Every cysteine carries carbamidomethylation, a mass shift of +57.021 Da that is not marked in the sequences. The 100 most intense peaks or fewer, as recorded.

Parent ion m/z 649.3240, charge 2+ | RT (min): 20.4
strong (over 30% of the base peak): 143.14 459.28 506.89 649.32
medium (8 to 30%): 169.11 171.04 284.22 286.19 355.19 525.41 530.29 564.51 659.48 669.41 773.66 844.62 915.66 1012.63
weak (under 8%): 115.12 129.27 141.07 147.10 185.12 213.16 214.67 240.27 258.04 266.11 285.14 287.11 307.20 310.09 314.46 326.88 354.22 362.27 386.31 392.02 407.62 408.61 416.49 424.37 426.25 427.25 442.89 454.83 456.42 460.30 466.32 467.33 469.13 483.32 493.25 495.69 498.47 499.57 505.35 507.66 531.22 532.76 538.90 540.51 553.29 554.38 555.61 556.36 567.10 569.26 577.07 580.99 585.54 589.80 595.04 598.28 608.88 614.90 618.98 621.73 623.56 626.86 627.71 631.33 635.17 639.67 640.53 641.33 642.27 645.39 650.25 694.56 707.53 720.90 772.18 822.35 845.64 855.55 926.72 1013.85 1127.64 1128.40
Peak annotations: y1-H2O (129.27); a2 (143.14); b2 (171.04); b3 (286.19); a4 (355.19); y3 (362.27); y4 (459.28); y4 M+1 (460.30); y10(2+) (506.89); b6 (525.41); y5 (530.29); y5 M+1 (531.22); y11(2+) (564.51); y6 (659.48); y7 (773.66); y8 (844.62); y8 M+1 (845.64); y9 (915.66); y10 (1012.63); y11 (1127.64)
Call: AVDPAANEAPSQK
Reliability: firm
Modified residues: none; Elemental formula: C54H88N16O21; Error: +1.9 ppm; Explained intensity: 56%; Bonds covered: 9 of 12; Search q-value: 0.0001

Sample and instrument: Taxonomy: Methylorubrum extorquens PA1. Enzyme used for proteolysis: trypsin. Instrument and fragmentation method: Orbitrap Fusion, HCD. Fragment m/z values are accurate only to about 0.5.